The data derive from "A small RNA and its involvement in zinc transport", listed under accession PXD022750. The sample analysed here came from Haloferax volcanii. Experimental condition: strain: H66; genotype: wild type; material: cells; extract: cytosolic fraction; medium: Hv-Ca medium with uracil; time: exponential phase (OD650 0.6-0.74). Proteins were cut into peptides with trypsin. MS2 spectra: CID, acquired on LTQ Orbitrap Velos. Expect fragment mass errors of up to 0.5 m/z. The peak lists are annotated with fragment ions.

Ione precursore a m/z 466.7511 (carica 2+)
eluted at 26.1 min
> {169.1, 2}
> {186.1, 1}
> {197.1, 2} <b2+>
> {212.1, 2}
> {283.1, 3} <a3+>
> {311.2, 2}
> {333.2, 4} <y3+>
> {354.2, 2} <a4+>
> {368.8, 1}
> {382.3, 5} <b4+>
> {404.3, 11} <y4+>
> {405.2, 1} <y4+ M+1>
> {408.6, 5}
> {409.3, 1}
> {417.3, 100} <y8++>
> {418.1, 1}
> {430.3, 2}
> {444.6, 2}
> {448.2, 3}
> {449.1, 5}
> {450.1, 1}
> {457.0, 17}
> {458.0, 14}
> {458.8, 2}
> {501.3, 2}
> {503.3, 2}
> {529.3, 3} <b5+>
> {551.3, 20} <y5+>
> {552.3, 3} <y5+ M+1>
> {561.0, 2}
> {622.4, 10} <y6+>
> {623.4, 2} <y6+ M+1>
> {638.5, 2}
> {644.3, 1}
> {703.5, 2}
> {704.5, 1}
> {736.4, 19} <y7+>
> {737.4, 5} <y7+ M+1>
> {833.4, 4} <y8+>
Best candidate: VPNAFATGR [99%]
Modifications: none
Formula: C41H65N13O12
Calculated monoisotopic mass: 931.4876 Da
Share of listed intensity explained: 73%
Backbone bonds with an ion: 6 of 8
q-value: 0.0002
From protein: Protease HtpX homolog (htpX, A0A6C0UMT3)
Residues: 105-113
Protein's organism: Haloferax volcanii
Observed mass: 931.488 Da